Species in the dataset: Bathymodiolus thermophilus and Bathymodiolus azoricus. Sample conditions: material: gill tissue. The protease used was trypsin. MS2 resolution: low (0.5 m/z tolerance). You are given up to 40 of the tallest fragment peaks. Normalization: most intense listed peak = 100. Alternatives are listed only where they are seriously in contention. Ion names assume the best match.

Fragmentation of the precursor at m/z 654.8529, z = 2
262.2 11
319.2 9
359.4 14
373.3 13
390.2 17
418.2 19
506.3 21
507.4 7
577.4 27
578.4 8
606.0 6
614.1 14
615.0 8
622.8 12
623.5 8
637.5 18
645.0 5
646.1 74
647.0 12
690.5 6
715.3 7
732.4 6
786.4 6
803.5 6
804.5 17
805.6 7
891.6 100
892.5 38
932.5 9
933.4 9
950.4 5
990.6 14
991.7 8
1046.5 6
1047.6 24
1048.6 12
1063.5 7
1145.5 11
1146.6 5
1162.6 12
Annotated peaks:
- y3+, 359.4
- y4+, 506.3
- y5+, 577.4
- y6+, 690.5
- y7+, 804.5
- y8+, 891.6
- y9+, 990.6
- y10+, 1047.6
- b2+, 262.2
- b3+, 319.2
- b4+, 418.2
- b7+, 732.4
- b8+, 803.5
- b9+, 950.4
- b10+, 1063.5
- b11+, 1162.6
- b7-NH3+, 715.3
- b8-NH3+, 786.4
- b9-H2O+, 932.5
- b9-NH3+, 933.4
- b10-NH3+, 1046.5
- b11-NH3+, 1145.5
- a4+, 390.2
- prec-H2O++, 646.1
- y4+ M+1, 507.4
- y5+ M+1, 578.4
- y7+ M+1, 805.6
- y8+ M+1, 892.5
- y9+ M+1, 991.7
- y10+ M+1, 1048.6
- b11-NH3+ M+1, 1146.6
Plausible peptides:
1) M[Oxidation]NGVSNIAFLVK 0.99
Mods: oxidation on M1
Molecular formula: C58H97N15O17S
Mass error: +0.4 ppm
Intensity explained: 84%
Bond coverage: 10 of 11
Neutral mass: 1307.691 Da
Residues the ladder does not order: M1-N2